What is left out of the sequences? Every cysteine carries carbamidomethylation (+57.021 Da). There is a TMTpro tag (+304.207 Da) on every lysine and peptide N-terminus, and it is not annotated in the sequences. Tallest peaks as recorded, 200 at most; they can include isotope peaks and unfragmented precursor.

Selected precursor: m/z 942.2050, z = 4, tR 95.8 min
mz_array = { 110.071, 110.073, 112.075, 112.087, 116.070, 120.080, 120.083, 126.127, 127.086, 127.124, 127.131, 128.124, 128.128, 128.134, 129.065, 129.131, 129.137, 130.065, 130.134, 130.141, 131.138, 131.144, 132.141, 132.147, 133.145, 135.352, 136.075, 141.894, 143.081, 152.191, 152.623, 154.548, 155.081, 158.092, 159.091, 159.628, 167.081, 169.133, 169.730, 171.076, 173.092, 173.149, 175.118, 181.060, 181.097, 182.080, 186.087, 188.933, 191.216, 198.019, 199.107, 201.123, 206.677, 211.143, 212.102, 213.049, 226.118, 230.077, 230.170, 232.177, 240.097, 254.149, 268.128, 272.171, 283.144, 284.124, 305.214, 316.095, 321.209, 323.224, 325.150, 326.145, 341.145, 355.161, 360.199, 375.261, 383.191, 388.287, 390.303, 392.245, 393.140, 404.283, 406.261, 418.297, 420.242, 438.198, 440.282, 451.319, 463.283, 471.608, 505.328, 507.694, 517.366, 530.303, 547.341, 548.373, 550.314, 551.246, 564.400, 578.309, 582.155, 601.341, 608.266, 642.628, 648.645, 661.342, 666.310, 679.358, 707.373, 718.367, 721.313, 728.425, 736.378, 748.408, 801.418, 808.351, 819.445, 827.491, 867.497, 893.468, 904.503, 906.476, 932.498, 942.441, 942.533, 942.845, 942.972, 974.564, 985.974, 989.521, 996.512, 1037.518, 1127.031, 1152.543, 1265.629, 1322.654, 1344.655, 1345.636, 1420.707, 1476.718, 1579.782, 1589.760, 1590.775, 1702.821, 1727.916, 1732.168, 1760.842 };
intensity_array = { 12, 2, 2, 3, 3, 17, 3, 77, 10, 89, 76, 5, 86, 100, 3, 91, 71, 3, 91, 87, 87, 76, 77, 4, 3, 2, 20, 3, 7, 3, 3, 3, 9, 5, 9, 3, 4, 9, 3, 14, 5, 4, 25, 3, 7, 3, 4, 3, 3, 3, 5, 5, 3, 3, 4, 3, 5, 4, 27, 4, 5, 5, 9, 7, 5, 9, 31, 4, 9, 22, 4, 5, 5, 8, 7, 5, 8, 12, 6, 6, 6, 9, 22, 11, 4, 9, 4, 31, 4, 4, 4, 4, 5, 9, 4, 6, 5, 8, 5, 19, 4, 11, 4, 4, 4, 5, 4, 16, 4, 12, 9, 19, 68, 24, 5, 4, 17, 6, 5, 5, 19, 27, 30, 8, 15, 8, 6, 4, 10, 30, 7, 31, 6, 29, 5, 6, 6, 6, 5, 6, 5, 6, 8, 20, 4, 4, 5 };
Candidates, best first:
1) SGETGPVGP(ox)P(ox)GSPGP(ox)P(ox)GP(ox)PGP(ox)P(ox)GPGIDMSAFAGLGQR 0.30
2) SGETGPVGP(ox)P(ox)GSPGP(ox)P(ox)GP(ox)PGP(ox)PGP(ox)GIDMSAFAGLGQR 0.05
Peak annotations, taking the likeliest candidate: 112.087 (imm R-17); 120.080 (imm F); 126.127 (tag reporter); 127.086 (internal GP-28); 127.124 (tag reporter); 127.131 (tag reporter); 128.124 (tag reporter); 128.128 (tag reporter); 128.134 (tag reporter); 129.065 (internal AG); 129.131 (tag reporter); 129.137 (tag reporter); 130.134 (tag reporter); 130.141 (tag reporter); 131.138 (tag reporter); 131.144 (tag reporter); 132.141 (tag reporter); 132.147 (tag reporter); 133.145 (tag reporter); 143.081 (internal GP(ox)-28); 155.081 (internal GP); 158.092 (y1-17); 171.076 (internal GP(ox)); 175.118 (y1); 186.087 (internal GQ); 212.102 (internal GPG); 254.149 (internal GPV); 268.128 (internal PGP(ox)); 284.124 (internal GP(ox)P(ox)); 305.214 (intact tag); 325.150 (internal GP(ox)PG); 341.145 (internal GP(ox)P(ox)G); 355.161 (internal P(ox)GSP); 360.199 (y3); 383.191 (internal VGP(ox)P(ox)); 392.245 (b1); 438.198 (internal PGP(ox)P(ox)G); 530.303 (y5); 550.314 (a3); 551.246 (internal PGP(ox)P(ox)GP(ox)); 578.309 (b3); 601.341 (y6); 661.342 (b4-18); 679.358 (b4); 718.367 (b5-18); 736.378 (b5); 748.408 (y7); 819.445 (y8); 904.503 (a7); 906.476 (y9); 932.498 (b7); 989.521 (b8); 1037.518 (y10); 1127.031 (y23^2); 1152.543 (y11); 1265.629 (y12); 1322.654 (y13); 1476.718 (y15); 1589.760 (y16); 1590.775 (y16+i); 1702.821 (y17)

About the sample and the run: The biological material was derived from Mus musculus. Recorded for this sample: material: chondrocytes; extract: total protein (unenriched); fraction: 01. Protein digestion was performed with trypsin. Instrument = Orbitrap Fusion Lumos.